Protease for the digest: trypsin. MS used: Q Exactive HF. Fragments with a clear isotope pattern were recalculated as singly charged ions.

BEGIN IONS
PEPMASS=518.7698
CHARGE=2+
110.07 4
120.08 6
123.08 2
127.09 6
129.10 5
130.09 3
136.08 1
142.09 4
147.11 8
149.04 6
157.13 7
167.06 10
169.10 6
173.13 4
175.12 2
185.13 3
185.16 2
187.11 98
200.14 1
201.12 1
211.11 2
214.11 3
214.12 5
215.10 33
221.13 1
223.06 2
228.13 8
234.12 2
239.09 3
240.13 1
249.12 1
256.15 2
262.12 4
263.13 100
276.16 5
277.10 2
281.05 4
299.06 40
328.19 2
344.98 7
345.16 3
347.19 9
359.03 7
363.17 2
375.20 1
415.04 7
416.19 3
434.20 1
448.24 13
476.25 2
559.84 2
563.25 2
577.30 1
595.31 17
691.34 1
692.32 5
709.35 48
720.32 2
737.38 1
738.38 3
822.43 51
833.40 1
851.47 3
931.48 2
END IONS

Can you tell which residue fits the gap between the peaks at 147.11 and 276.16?
A gap of 129.05 fits glutamate (E), residue mass 129.04.

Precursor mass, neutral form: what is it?
Subtract 1.00728 from the m/z and multiply the result by 2: 1035.525 Da.

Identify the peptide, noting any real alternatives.
  DVINFTAEK: 0.99

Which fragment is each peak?
120.08 immonium F; 129.10 y1-H2O; 130.09 y1-NH3; 147.11 y1; 187.11 a2; 200.14 int(IN-CO); 215.10 b2; 221.13 int(FT-CO); 228.13 int(IN); 234.12 int(NF-CO); 249.12 int(FT); 262.12 int(NF); 276.16 y2; 328.19 b3; 345.16 int(NFT-H2O); 347.19 y3; 363.17 int(NFT); 375.20 int(INF); 434.20 int(NFTA); 448.24 y4; 476.25 int(INFT); 577.30 y5-H2O; 595.31 y5; 691.34 y6-H2O; 692.32 y6-NH3; 709.35 y6; 822.43 y7

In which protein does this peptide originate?
Molybdopterin synthase catalytic subunit (MOCS2, O96007), residues 45 to 53.

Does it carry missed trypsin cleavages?
No missed cleavages.